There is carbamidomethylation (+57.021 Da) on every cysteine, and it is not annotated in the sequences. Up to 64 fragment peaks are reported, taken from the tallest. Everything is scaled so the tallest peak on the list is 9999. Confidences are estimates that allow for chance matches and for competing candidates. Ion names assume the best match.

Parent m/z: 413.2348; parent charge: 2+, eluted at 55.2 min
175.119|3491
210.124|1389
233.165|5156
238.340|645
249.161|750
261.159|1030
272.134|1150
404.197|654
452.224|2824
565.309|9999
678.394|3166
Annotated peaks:
175.119: y1+ +R
565.309: y5+
678.394: y6+ +I
261.159: b2+ +FI
233.165: a2+
What it could be:
1. FIVGYAR (95%)
Chemical formula: C40H60N10O9 | Precursor error: +0.7 ppm | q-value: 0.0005 | Protein match: Glucose-6-phosphate 1-dehydrogenase (G6PD, P11413) | Observed mass: 824.455 Da | Cleavage: one end was not made by the enzyme

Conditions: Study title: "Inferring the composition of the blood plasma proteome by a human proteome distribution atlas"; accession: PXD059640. The biological source of the sample is Homo sapiens. The peptides result from digestion with trypsin. Mass spectrometer Q Exactive, fragmentation HCD.